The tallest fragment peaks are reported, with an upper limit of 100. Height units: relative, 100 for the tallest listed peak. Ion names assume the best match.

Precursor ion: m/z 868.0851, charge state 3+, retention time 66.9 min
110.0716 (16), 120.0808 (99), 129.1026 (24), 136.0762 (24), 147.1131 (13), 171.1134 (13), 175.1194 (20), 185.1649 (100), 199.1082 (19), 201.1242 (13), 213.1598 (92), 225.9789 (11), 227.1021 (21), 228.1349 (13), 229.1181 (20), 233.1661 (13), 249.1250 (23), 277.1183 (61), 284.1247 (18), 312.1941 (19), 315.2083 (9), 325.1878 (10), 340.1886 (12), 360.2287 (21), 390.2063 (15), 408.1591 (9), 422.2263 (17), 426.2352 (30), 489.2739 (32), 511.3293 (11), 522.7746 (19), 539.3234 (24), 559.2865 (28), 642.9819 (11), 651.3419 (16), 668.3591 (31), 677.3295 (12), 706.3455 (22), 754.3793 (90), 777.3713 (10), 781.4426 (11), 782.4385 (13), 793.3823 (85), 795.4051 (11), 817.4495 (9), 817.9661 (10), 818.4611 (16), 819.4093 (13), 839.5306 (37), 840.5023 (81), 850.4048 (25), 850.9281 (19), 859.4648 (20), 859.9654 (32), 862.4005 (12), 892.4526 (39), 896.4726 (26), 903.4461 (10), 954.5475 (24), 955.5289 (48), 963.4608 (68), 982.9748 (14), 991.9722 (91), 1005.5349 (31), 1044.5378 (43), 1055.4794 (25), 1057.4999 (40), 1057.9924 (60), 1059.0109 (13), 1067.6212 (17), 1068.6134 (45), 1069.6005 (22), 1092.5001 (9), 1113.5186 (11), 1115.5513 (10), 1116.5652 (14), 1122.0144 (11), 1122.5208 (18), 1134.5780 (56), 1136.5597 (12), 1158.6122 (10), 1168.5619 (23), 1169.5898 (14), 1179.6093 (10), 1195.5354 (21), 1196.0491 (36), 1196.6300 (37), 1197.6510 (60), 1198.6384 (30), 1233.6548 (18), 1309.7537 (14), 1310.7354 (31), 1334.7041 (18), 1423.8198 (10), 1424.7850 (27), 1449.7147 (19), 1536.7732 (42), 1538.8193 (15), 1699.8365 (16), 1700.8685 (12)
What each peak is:
147.11 → y1 +K
422.23 → y4 +STS
559.29 → y5 +H
706.35 → y6 +F
793.38 → y7 +S
892.45 → y8 +V
1005.53 → y9 +L
1134.58 → y10 +E
1233.65 → y11 +V
1334.70 → y12 +T
1449.71 → y13 +D
1536.77 → y14 +S
1699.84 → y15 +Y
850.40 → y15²⁺
963.46 → y17²⁺ +PE
991.97 → y18²⁺ +G
1057.50 → y19²⁺ +M
1122.01 → y20²⁺ +E
1195.54 → y21²⁺ +F
213.16 → b2 +VL
360.23 → b3 +F
489.27 → b4 +E
677.33 → b6 +MG
903.45 → b8 +PE
129.10 → y1-H2O
1116.57 → y10-H2O
982.97 → y18-H2O²⁺
1113.52 → y20-NH3²⁺
185.16 → a2
862.40 → precursor-NH3³⁺
199.11 → int. PE-CO
201.12 → int. TV
227.10 → int. PE
229.12 → int. VE
249.13 → int. FE-CO
277.12 → int. FE
284.12 → int. GPE
408.16 → int. FEM
110.07 → immonium H
120.08 → immonium F
136.08 → immonium Y
1057.99 → y19²⁺ M+1
1122.52 → y20²⁺ M+1
Best match: VLFEMGPEYSDTVELVSFHSTSK (very strong, 99%)
PTMs: none
Chemical formula: C117H176N26O39S
Theoretical neutral mass: 2601.2309 Da
Mass error: +1.0 ppm
Explained intensity: 52%
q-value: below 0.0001
Precursor neutral mass: 2601.233 Da
Residues whose order the peaks leave open: V1-L2, P7-E8, S20-S22

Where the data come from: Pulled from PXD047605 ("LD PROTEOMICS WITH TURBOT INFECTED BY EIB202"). Source organism: Scophthalmus maximus. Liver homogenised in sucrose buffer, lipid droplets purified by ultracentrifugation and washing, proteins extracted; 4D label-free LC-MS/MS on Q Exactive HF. Conditions of this sample: material: liver lipid droplets; time: 48 hours post-injection; treatment: PBS injection (control). Digest: trypsin. The instrument in this experiment was Q Exactive HF; ions were fragmented by HCD.